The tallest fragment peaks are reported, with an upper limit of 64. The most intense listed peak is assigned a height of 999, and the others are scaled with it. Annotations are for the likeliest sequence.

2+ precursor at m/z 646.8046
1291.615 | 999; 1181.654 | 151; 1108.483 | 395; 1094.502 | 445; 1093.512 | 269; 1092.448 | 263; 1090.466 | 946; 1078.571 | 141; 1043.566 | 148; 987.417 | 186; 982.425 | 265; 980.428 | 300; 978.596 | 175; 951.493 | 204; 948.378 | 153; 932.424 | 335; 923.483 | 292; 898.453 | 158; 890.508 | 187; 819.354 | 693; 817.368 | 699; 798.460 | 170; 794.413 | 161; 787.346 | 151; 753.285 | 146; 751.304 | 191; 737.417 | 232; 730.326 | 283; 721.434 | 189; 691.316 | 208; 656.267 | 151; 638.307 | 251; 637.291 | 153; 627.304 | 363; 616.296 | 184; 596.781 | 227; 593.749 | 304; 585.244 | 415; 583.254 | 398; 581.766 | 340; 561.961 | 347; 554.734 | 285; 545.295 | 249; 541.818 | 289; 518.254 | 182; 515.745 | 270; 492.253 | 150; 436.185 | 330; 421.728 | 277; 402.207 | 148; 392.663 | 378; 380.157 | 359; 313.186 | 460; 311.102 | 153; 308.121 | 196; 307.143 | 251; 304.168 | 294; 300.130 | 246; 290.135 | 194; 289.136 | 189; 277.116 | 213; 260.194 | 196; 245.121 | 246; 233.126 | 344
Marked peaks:
307.143 y2
436.185 y3
583.254 y4
730.326 y5
817.368 y6
980.428 y7
1108.483 y8
554.734 y8²⁺
313.186 b3
1090.466 y8-H2O
Potential peptides:
- ALQYSFFEC(cam)K (confidence 99%)
PTMs: carbamidomethylation on C9 | Calculated monoisotopic mass: 1291.5907 Da | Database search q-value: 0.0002 | Protein: Cytochrome c oxidase assembly factor 5 (Coa5, Q99M07) | Protein positions: 49-58 | Measured neutral mass: 1291.595 Da | Stretches of unproven order: A1-L2, C9-K10

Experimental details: The sample under study is from Mus musculus. Experimental condition: material: sperm from caudal epididymis; time: 8 weeks old; multiplexed genotypes: Tmem232 knockout and wild type. Proteolysis: trypsin. MS/MS acquired on timsTOF Pro. Fragments with a clear isotope pattern were recalculated as singly charged ions.